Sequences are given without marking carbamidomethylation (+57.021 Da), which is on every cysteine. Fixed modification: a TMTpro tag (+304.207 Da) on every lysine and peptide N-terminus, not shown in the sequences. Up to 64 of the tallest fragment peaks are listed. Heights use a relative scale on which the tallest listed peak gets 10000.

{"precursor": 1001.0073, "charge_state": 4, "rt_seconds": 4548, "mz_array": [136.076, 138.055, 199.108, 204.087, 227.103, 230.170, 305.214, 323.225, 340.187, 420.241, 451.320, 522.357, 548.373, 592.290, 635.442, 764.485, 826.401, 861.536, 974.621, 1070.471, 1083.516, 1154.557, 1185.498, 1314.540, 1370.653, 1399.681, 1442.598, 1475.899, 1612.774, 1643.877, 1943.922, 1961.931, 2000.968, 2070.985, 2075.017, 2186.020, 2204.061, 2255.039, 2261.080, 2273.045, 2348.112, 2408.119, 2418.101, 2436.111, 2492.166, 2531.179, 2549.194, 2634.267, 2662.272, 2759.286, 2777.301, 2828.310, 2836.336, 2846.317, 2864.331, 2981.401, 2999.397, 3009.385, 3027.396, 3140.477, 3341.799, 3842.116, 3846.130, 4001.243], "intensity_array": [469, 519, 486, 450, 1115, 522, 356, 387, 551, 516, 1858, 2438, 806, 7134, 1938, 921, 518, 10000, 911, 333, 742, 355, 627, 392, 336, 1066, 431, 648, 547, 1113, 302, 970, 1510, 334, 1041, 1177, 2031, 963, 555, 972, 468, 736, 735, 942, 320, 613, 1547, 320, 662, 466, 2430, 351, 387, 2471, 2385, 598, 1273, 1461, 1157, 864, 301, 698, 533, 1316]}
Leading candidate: N[+0.9840]GDPHEDDEQSKLEGSGSGLDSYLPELAK
Confidence in the match: 99%
PTMs: deamidation on N1
Elemental formula: C153[13C]21H273N37[15N]6O63
Theoretical neutral mass: 4000.0007 Da
Precursor error: -0.2 ppm
Matched intensity: 74%
Source protein: Dedicator of cytokinesis 9 (Dock9, F1LSM8)
Position in protein: 292-320
Species: Rattus norvegicus
Precursor neutral mass: 4000.000 Da
Residues whose order the peaks leave open: G2-D3, P4-H5, E6-D7, S11-K12, G17-S18
What each peak is:
- y1 +K, 451.320
- y2 +A, 522.357
- y3 +L, 635.442
- y4 +E, 764.485
- y5 +P, 861.536
- y6 +L, 974.621
- b1 +N[+0.9840], 420.241
- b3 +GD, 592.290
- b5 +PH, 826.401
- b7 +ED, 1070.471
- b8 +D, 1185.498
- b9 +E, 1314.540
- b10 +Q, 1442.598
- b12 +SK, 1961.931
- b13 +L, 2075.017
- b14 +E, 2204.061
- b15 +G, 2261.080
- b16 +S, 2348.112
- b18 +GS, 2492.166
- b19 +G, 2549.194
- b20 +L, 2662.272
- b21 +D, 2777.301
- b22 +S, 2864.331
- b23 +Y, 3027.396
- b24 +L, 3140.477
- b12-H2O, 1943.922
- b19-H2O, 2531.179
- b21-H2O, 2759.286
- b22-H2O, 2846.317
- b23-H2O, 3009.385
- a20, 2634.267
- a22, 2836.336
- a23, 2999.397
- PE-CO internal, 199.108
- PE internal, 227.103
- LPE internal, 340.187
- imm. Y, 136.076
- whole tag, 305.214

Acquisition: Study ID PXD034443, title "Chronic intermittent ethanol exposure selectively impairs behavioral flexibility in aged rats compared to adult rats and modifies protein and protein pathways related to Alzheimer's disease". The sample originates from Rattus norvegicus. Conditions of this sample: material: hippocampus; time: young adult (8 weeks old at start); tmt mix: ethanol gavage and water gavage rats; fraction: 16. The proteins were cleaved with trypsin. Analysis was carried out on Q Exactive HF.